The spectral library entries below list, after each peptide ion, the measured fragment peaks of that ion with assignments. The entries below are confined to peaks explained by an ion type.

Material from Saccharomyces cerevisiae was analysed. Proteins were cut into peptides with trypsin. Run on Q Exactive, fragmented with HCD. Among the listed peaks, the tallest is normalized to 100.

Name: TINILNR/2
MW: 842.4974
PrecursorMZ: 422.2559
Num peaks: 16
74.061 9 a_1
86.097 22 immonium L/I
87.056 3 immonium N
175.119 8 y_1
187.144 100 a_2
200.139 7 int IN-CO
215.139 12 b_2
228.134 5 int IN
272.135 2 y_2-NH3
289.160 1 y_2
329.181 6 b_3
385.218 2 y_3-NH3
402.243 12 y_3
515.328 7 y_4
612.345 4 y_5-NH3
629.371 47 y_5
Match confidence: 99%

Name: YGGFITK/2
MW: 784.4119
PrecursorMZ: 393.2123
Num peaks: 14
84.081 6 immonium K-NH3
86.097 46 immonium L/I
120.081 9 immonium F
129.102 7 y_1-H2O
130.086 3 y_1-NH3
136.075 100 immonium Y
147.112 7 y_1
193.096 3 a_2
221.091 6 b_2
248.159 11 y_2
262.117 7 int GGF
278.115 2 b_3
361.244 5 y_3
622.353 21 y_6
Match confidence: 99%